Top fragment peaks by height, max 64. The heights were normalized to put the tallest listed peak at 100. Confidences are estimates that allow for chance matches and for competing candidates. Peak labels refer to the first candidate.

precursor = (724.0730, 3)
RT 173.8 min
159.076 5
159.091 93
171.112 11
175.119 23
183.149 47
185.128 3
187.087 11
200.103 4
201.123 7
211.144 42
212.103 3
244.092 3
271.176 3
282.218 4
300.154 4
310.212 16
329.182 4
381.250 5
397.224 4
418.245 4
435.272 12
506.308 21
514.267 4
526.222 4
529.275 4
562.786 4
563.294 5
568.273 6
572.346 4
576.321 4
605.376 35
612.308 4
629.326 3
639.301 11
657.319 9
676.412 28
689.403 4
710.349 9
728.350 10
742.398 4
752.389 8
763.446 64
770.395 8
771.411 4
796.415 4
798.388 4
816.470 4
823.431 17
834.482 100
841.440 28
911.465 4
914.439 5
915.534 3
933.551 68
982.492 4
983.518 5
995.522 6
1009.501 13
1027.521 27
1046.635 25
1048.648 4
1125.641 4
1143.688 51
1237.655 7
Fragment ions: 175.119 is y1 +R, 435.272 is y3 +FL, 506.308 is y4 +A, 605.376 is y5 +V, 676.412 is y6 +A, 763.446 is y7 +S, 834.482 is y8 +A, 933.551 is y9 +V, 1046.635 is y10 +L, 1143.688 is y11 +P, 572.346 is y11++, 171.112 is b2 +LG, 300.154 is b3 +E, 657.319 is b8, 841.440 is b10 +LA, 1027.521 is b11 +W, 1237.655 is b13 +PL, 271.176 is y2-NH3, 418.245 is y3-NH3, 816.470 is y8-H2O, 915.534 is y9-H2O, 568.273 is b7-H2O, 752.389 is b9-H2O, 823.431 is b10-H2O, 1009.501 is b11-H2O, 629.326 is a8, 159.076 is GT internal, 183.149 is PL-CO internal, 185.128 is AL internal, 200.103 is GAA internal, 211.144 is PL internal, 244.092 is GEG internal, 310.212 is PLV internal, 329.182 is VASA internal, 381.250 is PLVA internal, 397.224 is WPL internal, 159.091 is W immonium
Proposed peptide: LGEGTGAALAWPLVASAVAFLR (very strong, 99%)
Mods: none | Molecular formula: C101H160N26O27 | Precursor mass error: +1.2 ppm | Bonds covered: 14 of 21 | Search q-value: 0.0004 | Source protein: Nicotinate-nucleotide--dimethylbenzimidazole phosphoribosyltransferase (cobT, Q1LJL8) | Protein positions: 319-340 | Stretches of unproven order: L1-G2, G4-A8, L9-A10, F20-L21

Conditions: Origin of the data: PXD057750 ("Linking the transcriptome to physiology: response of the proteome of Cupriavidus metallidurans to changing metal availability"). This one is from Cupriavidus metallidurans CH34. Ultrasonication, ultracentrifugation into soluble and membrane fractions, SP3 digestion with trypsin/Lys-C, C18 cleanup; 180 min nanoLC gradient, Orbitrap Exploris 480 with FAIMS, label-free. Recorded for this sample: medium: Tris-buffered mineral salt medium with sodium gluconate. The enzyme used for digestion was trypsin. Acquisition: HCD on Orbitrap Exploris 480.